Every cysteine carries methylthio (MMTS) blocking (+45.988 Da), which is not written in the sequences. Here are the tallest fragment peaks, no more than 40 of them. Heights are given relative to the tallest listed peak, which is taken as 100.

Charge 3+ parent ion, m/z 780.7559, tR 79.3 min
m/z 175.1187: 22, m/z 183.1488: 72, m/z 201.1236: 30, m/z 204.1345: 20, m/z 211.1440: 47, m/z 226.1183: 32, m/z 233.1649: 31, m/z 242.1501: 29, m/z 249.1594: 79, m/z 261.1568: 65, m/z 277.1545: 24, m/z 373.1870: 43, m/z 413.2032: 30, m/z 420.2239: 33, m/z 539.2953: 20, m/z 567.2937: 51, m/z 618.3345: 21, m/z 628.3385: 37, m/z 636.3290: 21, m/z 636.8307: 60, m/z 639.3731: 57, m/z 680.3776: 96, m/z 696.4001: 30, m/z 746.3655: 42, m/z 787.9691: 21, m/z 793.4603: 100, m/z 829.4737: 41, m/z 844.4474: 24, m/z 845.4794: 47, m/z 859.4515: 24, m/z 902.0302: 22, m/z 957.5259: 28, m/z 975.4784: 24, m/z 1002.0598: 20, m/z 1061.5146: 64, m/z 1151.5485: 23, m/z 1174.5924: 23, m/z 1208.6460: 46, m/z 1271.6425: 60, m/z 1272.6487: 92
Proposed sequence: LYPPPQFIIPLSDIEQVEGGK (90%)
Modifications: none; Chemical formula: C110H170N24O32; Theoretical neutral mass: 2339.2413 Da; Error: +2.0 ppm; Share of listed intensity explained: 47%; Bond coverage: 8 of 20; Protein's organism: Diaphorina citri; Precursor neutral mass: 2339.246 Da
Peak labels: y2 +GK 204.1345 | y3 +G 261.1568 | y7 746.3655 | y8 +I 859.4515 | y10 +SD 1061.5146 | y11 +L 1174.5924 | y12 +P 1271.6425 | y12(2+) 636.3290 | b2 +LY 277.1545 | a2 249.1594 | int PQF 373.1870 | int PLSD 413.2032 | int PPPQ 420.2239 | int PPPQF 567.2937 | int PPPQFI 680.3776 | y12+i 1272.6487

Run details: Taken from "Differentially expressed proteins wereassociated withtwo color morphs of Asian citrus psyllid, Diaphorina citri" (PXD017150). The analysed material came from Diaphorina citri. Digest: trypsin. Instrument = Q Exactive.